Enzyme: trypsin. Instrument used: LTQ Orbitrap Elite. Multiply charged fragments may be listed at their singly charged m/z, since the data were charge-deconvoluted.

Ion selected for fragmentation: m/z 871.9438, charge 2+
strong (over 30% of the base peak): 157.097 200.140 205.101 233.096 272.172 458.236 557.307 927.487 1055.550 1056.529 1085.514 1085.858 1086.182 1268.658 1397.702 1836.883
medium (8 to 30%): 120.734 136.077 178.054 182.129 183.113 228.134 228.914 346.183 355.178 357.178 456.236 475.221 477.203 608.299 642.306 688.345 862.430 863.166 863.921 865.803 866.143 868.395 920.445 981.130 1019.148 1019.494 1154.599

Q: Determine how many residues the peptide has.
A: 15 residues long.

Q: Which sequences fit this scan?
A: TMLENVQQELVGEPR
ID confidence: high
Competing matches: none in contention

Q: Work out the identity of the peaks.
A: 272.172 y2, 458.236 y4, 1055.550 y9, 1268.658 y11, 200.140 VQ-CO internal, 233.096 b2, 927.487 y8, 557.307 y5, 205.101 a2, 157.097 VG internal, 1397.702 y12, 1154.599 y10, 688.345 b6, 228.134 VQ internal, 475.221 b4, 357.178 LEN internal, 346.183 b3

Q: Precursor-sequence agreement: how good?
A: With a calculated m/z of 871.9407, the error comes to +3.5 ppm.

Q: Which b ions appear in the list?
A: b2, b3, b4 and b6.

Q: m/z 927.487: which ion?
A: You are looking at y8 at m/z 927.487, which corresponds to the last 8 residues (QELVGEPR), charge 1+.

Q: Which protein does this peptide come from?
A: Selenocysteine insertion sequence-binding protein 2 (SECISBP2, Q96T21), residues 775 to 789.